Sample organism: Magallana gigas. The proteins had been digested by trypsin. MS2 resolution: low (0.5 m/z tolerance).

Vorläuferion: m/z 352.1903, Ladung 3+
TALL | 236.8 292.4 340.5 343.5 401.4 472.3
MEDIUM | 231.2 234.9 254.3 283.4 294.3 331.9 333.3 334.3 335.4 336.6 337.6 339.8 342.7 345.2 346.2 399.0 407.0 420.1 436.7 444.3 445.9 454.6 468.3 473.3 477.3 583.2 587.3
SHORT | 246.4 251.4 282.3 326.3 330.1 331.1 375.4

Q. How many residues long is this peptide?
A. Its length is 9 residues.

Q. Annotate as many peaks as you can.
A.
ion	m/z
b4(2+)	234.9
y4(2+)	236.8
y2	246.4
b5(2+)	292.4
y5(2+)	294.3
b6(2+)	340.5
prec-H2O(3+)	346.2
y3	375.4
y7(2+)	401.4
b8-H2O(2+)	445.9
b8(2+)	454.6
b4	468.3
y4	472.3
y4 isotope	473.3
b5	583.2
y5	587.3

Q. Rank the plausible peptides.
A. RPVDDPEVK [high]